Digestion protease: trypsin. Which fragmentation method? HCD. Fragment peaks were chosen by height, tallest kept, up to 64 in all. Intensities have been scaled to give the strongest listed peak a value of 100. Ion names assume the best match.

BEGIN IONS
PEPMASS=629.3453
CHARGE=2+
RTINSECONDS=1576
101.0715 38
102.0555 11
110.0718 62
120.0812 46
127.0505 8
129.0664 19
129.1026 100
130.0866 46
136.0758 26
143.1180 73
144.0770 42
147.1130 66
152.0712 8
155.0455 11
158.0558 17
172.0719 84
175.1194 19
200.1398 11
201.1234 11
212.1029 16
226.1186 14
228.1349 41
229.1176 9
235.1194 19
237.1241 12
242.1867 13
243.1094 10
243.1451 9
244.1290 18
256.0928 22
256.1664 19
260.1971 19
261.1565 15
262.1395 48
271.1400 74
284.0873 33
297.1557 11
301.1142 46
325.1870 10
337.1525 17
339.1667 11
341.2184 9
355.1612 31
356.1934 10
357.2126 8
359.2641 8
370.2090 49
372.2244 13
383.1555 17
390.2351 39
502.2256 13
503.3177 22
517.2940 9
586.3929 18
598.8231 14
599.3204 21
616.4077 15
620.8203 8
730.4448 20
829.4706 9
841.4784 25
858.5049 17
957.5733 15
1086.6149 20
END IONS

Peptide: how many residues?
10 residues in total.

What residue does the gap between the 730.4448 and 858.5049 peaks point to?
A gap of 128.0601 fits glutamine (Q), residue mass 128.0586.

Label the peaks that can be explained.
147.1130 y(1) +K | 262.1395 y(2) +D | 390.2351 y(3) +K | 503.3177 y(4) +I | 616.4077 y(5) +L | 730.4448 y(6) +N | 858.5049 y(7) +Q | 957.5733 y(8) +V | 1086.6149 y(9) +E | 172.0719 b(1) +[Carbamyl]-Q | 301.1142 b(2) +E | 129.1026 y(1)-H2O | 130.0866 y(1)-NH3 | 244.1290 y(2)-H2O | 372.2244 y(3)-H2O | 357.2126 y(6)-NH3++ | 841.4784 y(7)-NH3 | 284.0873 b(2)-NH3 | 383.1555 b(3)-NH3 | 144.0770 a(1) | 341.2184 internal NLI | 356.1934 internal QNL | 101.0715 imm. Q | 102.0555 imm. E

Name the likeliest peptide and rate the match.
  [Carbamyl]-QEVQNLIKDK, probability 0.99

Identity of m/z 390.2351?
m/z 390.2351, ion y(3), the last 3 residues (KDK), charge 1+.

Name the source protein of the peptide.
Dihydropyrimidinase-related protein 3 (DPYSL3, Q14195), residues 150 to 159.

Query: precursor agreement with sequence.
The mass error is +2.8 ppm, as the calculated m/z is 629.3435.